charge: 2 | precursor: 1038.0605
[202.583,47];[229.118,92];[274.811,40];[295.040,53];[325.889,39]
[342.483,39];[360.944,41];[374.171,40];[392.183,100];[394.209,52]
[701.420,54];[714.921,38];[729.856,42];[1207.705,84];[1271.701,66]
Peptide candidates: {"EVYLVAEPM[Oxidation]AAAIGIGIDVK": "about even, 60%"}
Precursor neutral mass: 2074.106 Da
Peak annotations: {"b(2)": 229.118, "b(3)-H2O": 374.171, "b(3)": 392.183, "y(7)": 701.420, "y(13)-CH4SO": 1207.705, "y(13)": 1271.701}

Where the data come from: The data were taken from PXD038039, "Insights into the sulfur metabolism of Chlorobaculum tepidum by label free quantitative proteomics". Sampled organism(s): Chlorobaculum tepidum TLS. Conditions of this sample: material: whole cell lysate; time: 40 hours post incubation. Protease for the digest: trypsin. Acquired with HCD fragmentation.